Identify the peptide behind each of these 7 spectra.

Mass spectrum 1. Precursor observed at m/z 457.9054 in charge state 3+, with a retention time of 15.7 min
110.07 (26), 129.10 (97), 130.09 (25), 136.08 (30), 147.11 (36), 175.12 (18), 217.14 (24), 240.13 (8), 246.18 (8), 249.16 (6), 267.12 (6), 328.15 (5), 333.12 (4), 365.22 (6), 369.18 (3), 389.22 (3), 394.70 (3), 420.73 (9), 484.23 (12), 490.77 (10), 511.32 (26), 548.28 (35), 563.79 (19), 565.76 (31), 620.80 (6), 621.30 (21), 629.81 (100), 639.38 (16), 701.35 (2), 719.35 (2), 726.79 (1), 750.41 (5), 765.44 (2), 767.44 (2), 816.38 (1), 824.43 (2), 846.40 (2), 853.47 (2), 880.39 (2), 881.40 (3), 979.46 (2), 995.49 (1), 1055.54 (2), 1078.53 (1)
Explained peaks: 129.10 (y1-H2O), 130.09 (y1-NH3), 136.08 (immonium Y), 147.11 (y1), 249.16 (a2), 490.77 (y7^2), 548.28 (b4), 620.80 (y9-H2O^2), 621.30 (y9-NH3^2), 629.81 (y9^2), 824.43 (y6), 1078.53 (y8-NH3)
Interpretation: IYDREQTRYK (0.90)
PTMs: none; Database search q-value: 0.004

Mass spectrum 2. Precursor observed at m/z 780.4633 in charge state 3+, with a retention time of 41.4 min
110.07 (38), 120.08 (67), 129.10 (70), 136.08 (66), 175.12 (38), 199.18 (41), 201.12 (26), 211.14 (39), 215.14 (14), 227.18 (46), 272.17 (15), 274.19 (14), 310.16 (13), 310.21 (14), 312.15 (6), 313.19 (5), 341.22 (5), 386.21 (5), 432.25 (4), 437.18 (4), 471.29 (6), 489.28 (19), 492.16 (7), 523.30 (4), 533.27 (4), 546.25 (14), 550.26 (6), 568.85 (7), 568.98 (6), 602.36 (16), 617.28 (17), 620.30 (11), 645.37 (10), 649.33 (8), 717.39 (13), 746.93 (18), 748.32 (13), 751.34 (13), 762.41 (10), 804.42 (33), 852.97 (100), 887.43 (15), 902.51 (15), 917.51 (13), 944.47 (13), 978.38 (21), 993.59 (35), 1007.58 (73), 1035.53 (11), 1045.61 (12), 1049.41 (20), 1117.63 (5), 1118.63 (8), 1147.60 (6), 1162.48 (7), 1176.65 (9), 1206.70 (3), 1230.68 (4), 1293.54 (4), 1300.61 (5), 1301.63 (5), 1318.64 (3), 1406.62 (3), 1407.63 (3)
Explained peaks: 175.12 (y1), 199.18 (a2), 227.18 (b2), 272.17 (y2), 310.21 (int(LVP)), 312.15 (int(VPD)), 313.19 (int(AQL)), 568.85 (y10^2), 746.93 (y13^2), 852.97 (y15^2), 902.51 (y16^2), 1007.58 (y18^2)
Interpretation: LLVPLVPDLQDVAQLRSPLPR (0.90)
PTMs: none; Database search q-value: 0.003

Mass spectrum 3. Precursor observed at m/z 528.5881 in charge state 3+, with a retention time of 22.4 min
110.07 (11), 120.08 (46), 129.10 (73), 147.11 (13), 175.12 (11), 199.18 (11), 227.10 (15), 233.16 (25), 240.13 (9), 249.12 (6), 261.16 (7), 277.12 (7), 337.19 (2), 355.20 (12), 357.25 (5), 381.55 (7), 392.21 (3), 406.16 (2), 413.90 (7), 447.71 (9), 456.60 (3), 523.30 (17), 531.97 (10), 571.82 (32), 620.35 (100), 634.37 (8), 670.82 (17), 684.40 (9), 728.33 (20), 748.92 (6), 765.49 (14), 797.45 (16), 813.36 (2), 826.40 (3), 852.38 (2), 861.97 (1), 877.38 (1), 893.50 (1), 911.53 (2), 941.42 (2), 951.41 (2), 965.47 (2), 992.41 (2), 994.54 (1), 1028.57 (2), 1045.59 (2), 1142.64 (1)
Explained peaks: 120.08 (immonium F), 175.12 (y1), 227.10 (b2-NH3), 447.71 (y7^2), 670.82 (y11^2), 728.33 (y12^2), 877.38 (y7-NH3), 992.41 (y8-NH3)
Interpretation: KDFALDSEESRMR (0.90)
PTMs: none; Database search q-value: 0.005

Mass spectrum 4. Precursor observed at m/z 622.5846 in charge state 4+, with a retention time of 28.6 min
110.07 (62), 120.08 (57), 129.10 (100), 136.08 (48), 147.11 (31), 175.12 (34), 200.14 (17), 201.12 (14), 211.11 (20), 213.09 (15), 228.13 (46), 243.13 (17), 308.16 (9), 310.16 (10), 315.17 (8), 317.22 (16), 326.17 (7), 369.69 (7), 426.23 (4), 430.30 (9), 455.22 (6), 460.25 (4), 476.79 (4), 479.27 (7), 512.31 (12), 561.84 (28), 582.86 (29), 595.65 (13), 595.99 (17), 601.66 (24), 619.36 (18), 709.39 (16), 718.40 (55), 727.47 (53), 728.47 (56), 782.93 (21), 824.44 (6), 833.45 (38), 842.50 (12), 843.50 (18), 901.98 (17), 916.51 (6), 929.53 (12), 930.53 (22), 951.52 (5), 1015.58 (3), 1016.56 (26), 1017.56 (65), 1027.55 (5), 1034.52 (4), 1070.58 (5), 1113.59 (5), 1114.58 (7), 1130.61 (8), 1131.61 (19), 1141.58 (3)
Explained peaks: 110.07 (immonium H), 175.12 (y1), 213.09 (b2-H2O), 326.17 (b3-H2O), 426.23 (int(QLPS)), 455.22 (b4-H2O), 476.79 (y8^2), 479.27 (y13^3), 512.31 (y9^2), 561.84 (y10^2), 601.66 (y16^3), 619.36 (y11^2), 718.40 (y13^2), 782.93 (y14^2), 824.44 (y15-H2O^2), 833.45 (y15^2), 901.98 (y16^2), 951.52 (y17^2), 1034.52 (b9-H2O)
Interpretation: ETIELVHTEPTDVAQLPSRVPR (0.90)
PTMs: none; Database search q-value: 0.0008

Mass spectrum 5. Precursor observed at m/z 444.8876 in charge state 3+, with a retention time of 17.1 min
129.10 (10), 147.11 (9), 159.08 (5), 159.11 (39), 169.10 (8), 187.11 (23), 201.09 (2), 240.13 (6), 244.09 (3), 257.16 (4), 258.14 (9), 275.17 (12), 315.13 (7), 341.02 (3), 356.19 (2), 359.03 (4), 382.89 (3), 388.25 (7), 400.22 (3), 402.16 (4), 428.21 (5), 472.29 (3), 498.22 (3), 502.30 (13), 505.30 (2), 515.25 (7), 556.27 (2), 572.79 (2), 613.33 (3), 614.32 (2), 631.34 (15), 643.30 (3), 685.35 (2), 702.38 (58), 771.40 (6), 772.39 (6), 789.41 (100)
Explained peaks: 129.10 (y1-H2O), 147.11 (y1), 240.13 (b2-H2O), 258.14 (b2), 685.35 (y5)
Interpretation: KEQFDRHMNK (0.90)
PTMs: none; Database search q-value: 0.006

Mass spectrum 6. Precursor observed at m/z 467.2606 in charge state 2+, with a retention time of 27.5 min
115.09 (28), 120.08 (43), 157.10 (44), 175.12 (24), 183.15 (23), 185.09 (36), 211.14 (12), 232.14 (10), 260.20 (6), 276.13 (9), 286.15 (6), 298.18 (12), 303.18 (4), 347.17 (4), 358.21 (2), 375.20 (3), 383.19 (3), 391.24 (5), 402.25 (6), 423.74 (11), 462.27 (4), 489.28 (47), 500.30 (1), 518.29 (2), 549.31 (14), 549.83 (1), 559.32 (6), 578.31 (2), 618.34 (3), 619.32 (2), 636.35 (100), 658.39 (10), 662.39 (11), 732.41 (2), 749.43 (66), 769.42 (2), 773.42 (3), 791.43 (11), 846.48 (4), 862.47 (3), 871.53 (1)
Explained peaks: 120.08 (immonium F), 157.10 (a2), 175.12 (y1), 183.15 (int(PL-CO)), 185.09 (b2), 211.14 (int(PL)), 286.15 (y2-NH3), 298.18 (b3), 303.18 (y2), 358.21 (int(PLF)), 402.25 (y3), 423.74 (y7^2), 489.28 (y4), 618.34 (y5-H2O), 619.32 (y5-NH3), 636.35 (y5), 732.41 (y6-NH3), 749.43 (y6), 846.48 (y7)
Interpretation: SPLFSVQR (0.99)
PTMs: none; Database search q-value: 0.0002

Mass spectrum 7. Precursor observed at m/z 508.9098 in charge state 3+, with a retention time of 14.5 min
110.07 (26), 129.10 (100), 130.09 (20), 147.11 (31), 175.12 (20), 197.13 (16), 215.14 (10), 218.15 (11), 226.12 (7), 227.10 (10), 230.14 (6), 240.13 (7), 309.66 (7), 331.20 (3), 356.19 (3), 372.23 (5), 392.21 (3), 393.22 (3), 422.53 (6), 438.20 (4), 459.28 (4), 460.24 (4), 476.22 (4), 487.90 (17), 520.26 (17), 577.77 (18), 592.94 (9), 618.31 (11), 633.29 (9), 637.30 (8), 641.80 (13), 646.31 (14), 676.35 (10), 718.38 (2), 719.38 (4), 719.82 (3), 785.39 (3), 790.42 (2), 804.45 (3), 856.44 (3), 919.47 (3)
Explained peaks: 110.07 (immonium H), 175.12 (y1), 215.14 (a2), 230.14 (y4^2), 356.19 (y6^2), 459.28 (y4), 476.22 (y8-NH3^2), 520.26 (y9^2), 577.77 (y10^2), 633.29 (y11-NH3^2), 641.80 (y11^2)
Interpretation: ELQDAQEHDARGR (0.99)
PTMs: none; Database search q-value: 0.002

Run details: Sample from Homo sapiens. The study asks how cells balance plasma membrane budding and late endosome fusion in extracellular vesicle release, following up a CRISPRa screen that identified MARCKSL1 as a regulator of CD63 surface display. These runs are gel bands from TurboID proximity biotinylation pull-downs used to find MARCKSL1 interaction partners in human cells. TurboID streptavidin pull-down gel bands; reduction, alkylation, in-gel trypsin digestion. Digest: trypsin. Method used for fragmentation: HCD.